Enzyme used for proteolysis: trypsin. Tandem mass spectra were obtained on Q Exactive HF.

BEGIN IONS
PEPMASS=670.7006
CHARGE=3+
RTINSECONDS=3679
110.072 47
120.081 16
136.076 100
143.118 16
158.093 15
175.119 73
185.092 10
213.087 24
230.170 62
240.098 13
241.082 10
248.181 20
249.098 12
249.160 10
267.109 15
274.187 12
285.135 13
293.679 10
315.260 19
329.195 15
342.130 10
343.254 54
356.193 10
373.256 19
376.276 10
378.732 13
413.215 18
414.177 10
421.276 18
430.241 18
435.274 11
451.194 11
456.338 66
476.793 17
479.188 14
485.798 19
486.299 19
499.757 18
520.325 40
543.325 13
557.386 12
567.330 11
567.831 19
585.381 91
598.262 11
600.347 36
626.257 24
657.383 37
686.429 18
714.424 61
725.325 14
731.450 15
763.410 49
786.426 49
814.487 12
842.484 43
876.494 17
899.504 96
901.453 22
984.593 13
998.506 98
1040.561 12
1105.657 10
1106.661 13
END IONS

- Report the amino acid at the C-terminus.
  Arginine, written R.

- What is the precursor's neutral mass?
  The calculation (m/z − 1.00728) × 3 returns 2009.080 Da.

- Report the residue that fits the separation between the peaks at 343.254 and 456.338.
  Measured gap 113.084 versus residue mass 113.084: a match to leucine or isoleucine (L/I).

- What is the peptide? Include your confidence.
  [+229.1629]-LLEEQGLPDEHFVVR (0.99)

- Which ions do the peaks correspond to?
    110.07 imm(H)
  120.08 imm(F)
  158.09 y1-NH3
  175.12 y1
  185.09 int PD-CO
  213.09 int PD
  230.17 cleaved tag
  249.10 int EH-H2O
  267.11 int EH
  274.19 y2
  285.14 int HF
  315.26 a1
  329.20 y5++
  342.13 int PDE
  343.25 b1
  373.26 y3
  414.18 int EHF
  456.34 b2
  479.19 int PDEH
  499.76 y8++
  520.33 y4
  557.39 a3
  585.38 b3
  626.26 int PDEHF
  657.38 y5
  686.43 a4
  714.42 b4
  725.33 int PDEHFV
  786.43 y6
  814.49 a5
  842.48 b5
  899.50 b6
  901.45 y7
  998.51 y8
Probably co-isolated: [+229.1629]-RAEIGLTYIYGIGPTR/3 at m/z 670.38, with y4 430.24, y5 543.33, y6 600.35, y7 763.41, y8 876.49